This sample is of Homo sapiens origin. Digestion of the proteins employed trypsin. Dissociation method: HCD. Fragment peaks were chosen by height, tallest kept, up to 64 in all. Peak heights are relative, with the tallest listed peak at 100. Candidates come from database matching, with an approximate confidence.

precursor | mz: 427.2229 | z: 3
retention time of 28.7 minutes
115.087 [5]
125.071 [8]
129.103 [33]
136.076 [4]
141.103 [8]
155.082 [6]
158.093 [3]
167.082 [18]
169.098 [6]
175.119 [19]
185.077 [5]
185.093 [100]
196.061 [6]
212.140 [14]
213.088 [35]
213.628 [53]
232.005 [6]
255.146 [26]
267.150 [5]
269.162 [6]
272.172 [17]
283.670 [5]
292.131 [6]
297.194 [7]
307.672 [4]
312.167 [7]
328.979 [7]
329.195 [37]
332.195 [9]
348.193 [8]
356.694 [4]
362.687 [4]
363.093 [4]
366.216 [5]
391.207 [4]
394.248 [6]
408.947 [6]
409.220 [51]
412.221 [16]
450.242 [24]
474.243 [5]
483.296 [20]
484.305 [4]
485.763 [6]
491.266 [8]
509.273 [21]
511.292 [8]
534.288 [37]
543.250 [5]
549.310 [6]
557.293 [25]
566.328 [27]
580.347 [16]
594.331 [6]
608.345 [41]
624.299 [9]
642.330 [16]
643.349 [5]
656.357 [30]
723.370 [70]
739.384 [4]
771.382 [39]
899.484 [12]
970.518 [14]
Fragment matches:
175.119: y1 +R
272.172: y2 +P
329.195: y3 +G
213.628: y4(2+) +P
557.293: y5 +M
656.357: y6 +V
771.382: y7 +D
899.484: y8 +K
450.242: y8(2+)
970.518: y9 +A
485.763: y9(2+)
534.288: y10(2+) +P
213.088: b2 +DP
509.273: b5 +PAK
624.299: b6 +D
723.370: b7 +V
158.093: y1-NH3
255.146: y2-NH3
312.167: y3-NH3
409.220: y4-NH3
292.131: b3-H2O
491.266: b5-H2O
185.093: a2
141.103: internal-PA-CO
155.082: internal-PG
169.098: internal-PA
297.194: internal-PAK
394.248: internal-PPAK
412.221: internal-PAKD
474.243: internal-KDVM
511.292: internal-PAKDV
608.345: internal-PPAKDV
642.330: internal-PAKDVM
Top hit: DPPAKDVMPGPR, probability 99%
Mods: none
Calculated mass: 1278.6391 Da
Precursor mass error: +6.1 ppm
Backbone bonds with an ion: 10 of 11
Source protein: Adhesion G protein-coupled receptor E5 (ADGRE5, P48960)
Precursor neutral mass: 1278.647 Da
Order not shown by the fragments: D1-P2